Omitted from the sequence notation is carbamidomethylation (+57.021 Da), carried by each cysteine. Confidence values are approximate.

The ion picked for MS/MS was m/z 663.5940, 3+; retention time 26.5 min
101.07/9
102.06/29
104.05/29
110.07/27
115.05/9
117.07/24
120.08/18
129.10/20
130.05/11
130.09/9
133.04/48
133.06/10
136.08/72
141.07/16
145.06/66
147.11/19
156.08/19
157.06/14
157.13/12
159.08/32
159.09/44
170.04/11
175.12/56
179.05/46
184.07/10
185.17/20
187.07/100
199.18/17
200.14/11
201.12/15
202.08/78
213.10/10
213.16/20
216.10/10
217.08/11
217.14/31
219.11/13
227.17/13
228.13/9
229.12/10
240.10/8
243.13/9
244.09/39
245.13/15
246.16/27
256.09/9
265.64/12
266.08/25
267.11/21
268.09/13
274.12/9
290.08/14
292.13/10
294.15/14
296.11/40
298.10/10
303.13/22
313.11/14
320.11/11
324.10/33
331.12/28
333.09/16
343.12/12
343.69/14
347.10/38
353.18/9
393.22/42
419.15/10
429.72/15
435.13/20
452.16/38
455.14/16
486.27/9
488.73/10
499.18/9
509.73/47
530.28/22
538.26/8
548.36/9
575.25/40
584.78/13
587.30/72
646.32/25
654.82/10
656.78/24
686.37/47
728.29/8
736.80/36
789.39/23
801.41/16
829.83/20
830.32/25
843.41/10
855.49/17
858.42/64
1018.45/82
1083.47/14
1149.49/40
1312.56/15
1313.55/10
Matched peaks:
GE internal 187.07
y9+ 1018.45
b3+ 202.08
immonium Y 136.08
y5+ 587.30
b2+ 145.06
y8+ 858.42
y1+ 175.12
immonium C(cam) 133.04
y9++ 509.73
y6+ 686.37
y3+ 393.22
CY-CO internal 296.11
y10++ 575.25
y10+ 1149.49
GGE internal 244.09
GEC internal 347.10
y12++ 736.80
CY internal 324.10
GE-CO internal 159.08
immonium E 102.06
immonium M 104.05
b4+ 331.12
y2+ 246.16
immonium H 110.07
y14++ isotope 830.32
y11++ 656.78
a2+ 117.07
a4+ 303.13
y4+ 530.28
y14++ 829.83
immonium F 120.08
CGD internal 333.09
CYM internal 455.14
y11+ 1312.56
y8++ 429.72
EC internal 290.08
b4-H2O+ 313.11
y6++ 343.69
y5++ 294.15
FA internal 219.11
y4++ 265.64
b3-H2O+ 184.07
GG internal 115.05
b6-H2O+ 499.18
y12-NH3++ 728.29
Likeliest peptide: SGGEGECYMCGDVGHFAR
Assignment confidence: 99%
Could also be: nothing close
Elemental formula: C80H117N25O29S3 | Calculated mass: 1987.7611 Da | Matched intensity: 65% | Bond coverage: 14 of 17 | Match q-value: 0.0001 | Order taken from the database: S1-G2, G5-E6, G11-D12

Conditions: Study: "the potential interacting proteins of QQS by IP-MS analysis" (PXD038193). Organism of origin: Arabidopsis thaliana. Sample conditions: material: anthers; time: flower stage 12-15; genotype: QQS overexpression (35S:QQS-Flag); extract: anti-FLAG immunoprecipitation. The peptides result from digestion with trypsin. Measured on LTQ (HCD).